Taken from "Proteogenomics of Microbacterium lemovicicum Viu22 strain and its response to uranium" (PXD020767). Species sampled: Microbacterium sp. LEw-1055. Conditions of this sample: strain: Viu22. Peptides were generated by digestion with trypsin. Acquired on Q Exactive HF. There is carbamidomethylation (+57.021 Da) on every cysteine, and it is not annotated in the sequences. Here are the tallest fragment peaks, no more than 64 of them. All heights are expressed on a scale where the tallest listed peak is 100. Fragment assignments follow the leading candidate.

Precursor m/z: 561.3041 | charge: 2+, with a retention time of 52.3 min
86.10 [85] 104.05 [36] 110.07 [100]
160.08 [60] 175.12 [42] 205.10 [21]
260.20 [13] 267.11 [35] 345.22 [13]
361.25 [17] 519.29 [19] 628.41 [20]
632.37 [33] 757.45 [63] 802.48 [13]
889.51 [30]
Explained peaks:
86.10,imm L/I
104.05,imm M
175.12,y1
205.10,a2
519.29,y5
632.37,y6
889.51,y9
Best candidate: MTSGILTSVGR (prob. 0.99)
Modified residues: none
Calculated monoisotopic mass: 1120.5910 Da
Matched intensity: 44%
Bonds covered: 4 of 10
Observed mass: 1120.594 Da
Order not fixed by the main ion series: M1-T2, S3-I5, T7-G10